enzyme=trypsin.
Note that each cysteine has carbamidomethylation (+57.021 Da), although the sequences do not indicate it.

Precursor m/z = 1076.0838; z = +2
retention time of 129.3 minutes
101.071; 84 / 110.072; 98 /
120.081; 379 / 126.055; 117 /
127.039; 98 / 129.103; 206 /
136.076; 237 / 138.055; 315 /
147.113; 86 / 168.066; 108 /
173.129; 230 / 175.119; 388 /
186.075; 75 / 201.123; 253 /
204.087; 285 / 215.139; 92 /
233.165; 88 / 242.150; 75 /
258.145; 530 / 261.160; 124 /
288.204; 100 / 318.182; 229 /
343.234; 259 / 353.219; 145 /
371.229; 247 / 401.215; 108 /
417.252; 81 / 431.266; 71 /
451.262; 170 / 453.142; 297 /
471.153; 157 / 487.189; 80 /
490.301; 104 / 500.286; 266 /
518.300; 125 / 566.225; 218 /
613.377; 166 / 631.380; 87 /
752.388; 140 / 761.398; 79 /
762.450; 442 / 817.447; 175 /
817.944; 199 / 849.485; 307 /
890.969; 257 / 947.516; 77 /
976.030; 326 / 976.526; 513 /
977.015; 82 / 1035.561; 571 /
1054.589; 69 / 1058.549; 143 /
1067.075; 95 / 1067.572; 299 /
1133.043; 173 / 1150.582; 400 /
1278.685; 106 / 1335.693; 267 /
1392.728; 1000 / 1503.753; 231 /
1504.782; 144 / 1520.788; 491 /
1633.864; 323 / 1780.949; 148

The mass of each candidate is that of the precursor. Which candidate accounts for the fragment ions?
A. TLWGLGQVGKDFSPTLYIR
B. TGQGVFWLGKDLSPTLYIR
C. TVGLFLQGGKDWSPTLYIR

C fits best.

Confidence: 99%
Peak identities: 175.119 y1; 288.204 y2; 451.262 y3; 762.450 y6; 849.485 y7; 1035.561 y8; 1150.582 y9; 1278.685 y10; 1335.693 y11; 1392.728 y12; 1520.788 y13; 1633.864 y14; 817.447 y14 2+; 1780.949 y15; 890.969 y15 2+; 947.516 y16 2+; 976.030 y17 2+; 201.123 b2; 258.145 b3; 371.229 b4; 518.300 b5; 631.380 b6; 1503.753 y13-NH3; 752.388 y13-NH3 2+; 353.219 b4-H2O; 500.286 b5-H2O; 613.377 b6-H2O; 173.129 a2; 343.234 a4; 490.301 a5; 1067.075 prec-H2O 2+; 1067.572 prec-NH3 2+; 215.139 internal TL; 233.165 internal LF-CO; 242.150 internal LQ; 261.160 internal LF; 318.182 internal GLF; 417.252 internal VGLF; 431.266 internal GLFL; 101.071 Imm-Q; 120.081 Imm-F; 136.076 Imm-Y; 817.944 y14 2+ iso1; 976.526 y17 2+ iso1